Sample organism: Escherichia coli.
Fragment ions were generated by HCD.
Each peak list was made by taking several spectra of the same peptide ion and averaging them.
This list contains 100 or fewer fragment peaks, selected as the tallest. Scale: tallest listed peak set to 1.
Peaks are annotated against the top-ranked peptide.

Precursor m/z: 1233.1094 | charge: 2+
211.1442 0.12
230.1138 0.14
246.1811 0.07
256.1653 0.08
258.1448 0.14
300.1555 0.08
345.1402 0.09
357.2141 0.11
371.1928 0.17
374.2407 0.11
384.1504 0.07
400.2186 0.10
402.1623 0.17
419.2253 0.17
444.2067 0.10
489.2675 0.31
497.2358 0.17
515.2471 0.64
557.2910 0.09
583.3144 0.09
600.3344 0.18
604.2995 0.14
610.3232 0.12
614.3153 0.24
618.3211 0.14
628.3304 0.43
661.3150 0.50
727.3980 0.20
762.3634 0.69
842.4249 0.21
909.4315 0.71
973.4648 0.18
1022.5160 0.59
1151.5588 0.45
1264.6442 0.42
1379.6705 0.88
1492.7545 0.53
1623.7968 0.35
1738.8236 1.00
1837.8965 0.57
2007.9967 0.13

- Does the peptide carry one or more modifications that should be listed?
  No reportable modification.

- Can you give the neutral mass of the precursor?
  A neutral mass of 2464.204 Da follows from (m/z − 1.00728) × 2.

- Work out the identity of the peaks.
  246.1811 -> y2 +VK; 374.2407 -> y3 +Q; 489.2675 -> y4 +D; 604.2995 -> y5 +D; 661.3150 -> y6 +G; 762.3634 -> y7 +T; 909.4315 -> y8 +F; 1022.5160 -> y9 +L; 1151.5588 -> y10 +E; 1264.6442 -> y11 +L; 1379.6705 -> y12 +D; 1492.7545 -> y13 +I; 1623.7968 -> y14 +M; 1738.8236 -> y15 +D; 1837.8965 -> y16 +V; 2007.9967 -> y18 +GL; 256.1653 -> b3 +AAI; 371.1928 -> b4 +D; 515.2471 -> b6 +SG; 628.3304 -> b7 +L; 727.3980 -> b8 +V; 842.4249 -> b9 +D; 973.4648 -> b10 +M; 357.2141 -> y3-NH3; 497.2358 -> b6-H2O; 610.3232 -> b7-H2O; 600.3344 -> a7; 258.1448 -> int(SGL); 300.1555 -> int(AID); 419.2253 -> int(LFTG)

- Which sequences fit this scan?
  AAIDSGLVDMIDLELFTGDDQVK
Confidence: firm
Alternative assignments: n/a

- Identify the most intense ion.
  The ion observed at m/z 1738.8236 is y15. It represents the last 15 residues (DMIDLELFTGDDQVK), charge 1+.